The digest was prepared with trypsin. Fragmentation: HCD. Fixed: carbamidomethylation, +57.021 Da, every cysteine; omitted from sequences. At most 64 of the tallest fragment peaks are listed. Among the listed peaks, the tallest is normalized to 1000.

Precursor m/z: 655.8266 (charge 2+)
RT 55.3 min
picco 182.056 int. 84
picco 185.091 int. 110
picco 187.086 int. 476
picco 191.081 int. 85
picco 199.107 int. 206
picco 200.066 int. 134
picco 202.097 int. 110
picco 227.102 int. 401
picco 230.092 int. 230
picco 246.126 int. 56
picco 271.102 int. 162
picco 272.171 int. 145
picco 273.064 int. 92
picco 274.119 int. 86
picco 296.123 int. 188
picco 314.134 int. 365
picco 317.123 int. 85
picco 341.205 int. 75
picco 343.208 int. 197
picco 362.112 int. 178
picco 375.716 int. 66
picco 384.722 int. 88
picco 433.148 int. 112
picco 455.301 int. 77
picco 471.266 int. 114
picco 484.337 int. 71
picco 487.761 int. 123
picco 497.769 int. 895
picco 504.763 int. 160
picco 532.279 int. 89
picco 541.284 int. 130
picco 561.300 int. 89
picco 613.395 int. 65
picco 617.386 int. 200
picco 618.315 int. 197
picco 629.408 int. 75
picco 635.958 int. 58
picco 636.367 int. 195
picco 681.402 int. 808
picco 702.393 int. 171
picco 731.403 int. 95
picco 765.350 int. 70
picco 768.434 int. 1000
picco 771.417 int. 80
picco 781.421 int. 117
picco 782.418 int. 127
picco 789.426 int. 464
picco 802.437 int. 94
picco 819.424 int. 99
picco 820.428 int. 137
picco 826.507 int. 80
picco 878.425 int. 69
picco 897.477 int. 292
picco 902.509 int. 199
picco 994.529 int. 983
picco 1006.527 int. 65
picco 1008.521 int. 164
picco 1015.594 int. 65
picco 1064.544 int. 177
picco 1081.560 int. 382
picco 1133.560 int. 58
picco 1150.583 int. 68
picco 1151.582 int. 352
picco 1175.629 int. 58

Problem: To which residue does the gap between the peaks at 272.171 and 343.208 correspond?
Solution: The distance between the peaks is 71.037, which fits the residue mass of alanine (A), 71.037.

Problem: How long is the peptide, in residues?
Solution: Number of residues: 11.

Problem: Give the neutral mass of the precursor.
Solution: 1309.639 Da, calculated as (m/z − 1.00728) × 2.

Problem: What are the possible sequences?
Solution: {"(carb)-WSPESPLQAPR": "99%"}

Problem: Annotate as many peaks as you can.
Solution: internal SP 185.091, internal PE-CO 199.107, a(1)+ 202.097, internal PE 227.102, b(1)+ 230.092, y(2)+ 272.171, internal SPE-H2O 296.123, internal SPE 314.134, b(2)+ 317.123, y(6)++ 341.205, y(3)+ 343.208, y(7)-H2O++ 375.716, y(7)++ 384.722, y(4)+ 471.266, y(9)++ 497.769, y(10)-H2O++ 532.279, y(10)++ 541.284, y(6)+ 681.402, y(7)+ 768.434, y(8)+ 897.477, y(9)+ 994.529, y(10)-NH3+ 1064.544, y(10)+ 1081.560